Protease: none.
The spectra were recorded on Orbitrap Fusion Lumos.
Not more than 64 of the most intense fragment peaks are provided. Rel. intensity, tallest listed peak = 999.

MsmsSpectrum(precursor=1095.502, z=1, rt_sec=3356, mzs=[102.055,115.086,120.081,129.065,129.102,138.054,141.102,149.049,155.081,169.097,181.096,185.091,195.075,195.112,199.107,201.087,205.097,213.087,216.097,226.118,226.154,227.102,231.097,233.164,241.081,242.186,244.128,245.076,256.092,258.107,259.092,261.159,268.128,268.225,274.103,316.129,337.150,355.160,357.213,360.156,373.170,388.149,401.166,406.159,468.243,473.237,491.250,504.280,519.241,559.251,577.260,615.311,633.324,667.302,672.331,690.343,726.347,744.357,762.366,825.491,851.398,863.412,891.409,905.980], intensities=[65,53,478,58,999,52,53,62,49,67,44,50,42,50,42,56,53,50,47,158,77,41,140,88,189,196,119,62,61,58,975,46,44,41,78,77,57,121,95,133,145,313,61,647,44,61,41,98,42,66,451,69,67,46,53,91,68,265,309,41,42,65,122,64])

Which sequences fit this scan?
#1 EEFLKDEW (confidence 99%)

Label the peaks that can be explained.
a1 = 102.055; imm F = 120.081; y1 = 205.097; a2 = 231.097; internal-FL-CO = 233.164; internal-LK = 242.186; internal-KD = 244.128; internal-DE = 245.076; b2 = 259.092; internal-FL = 261.159; y2-H2O = 316.129; internal-KDE-H2O = 355.160; internal-LKD = 357.213; internal-KDE = 373.170; b3 = 406.159; a4 = 491.250; internal-FLKD = 504.280; b4 = 519.241; y4-H2O = 559.251; y4 = 577.260; y5-H2O = 672.331; y5 = 690.343; b6-H2O = 744.357; b6 = 762.366; a7 = 863.412; b7 = 891.409

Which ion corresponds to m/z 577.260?
At m/z 577.260: y4, corresponding to the last 4 residues (KDEW), charge 1+.

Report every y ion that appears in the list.
y1, y4 and y5.

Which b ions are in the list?
b2, b3, b4, b6 and b7.

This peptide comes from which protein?
Trinucleotide repeat-containing gene 18 protein (TNRC18, O15417), residues 1739 to 1746.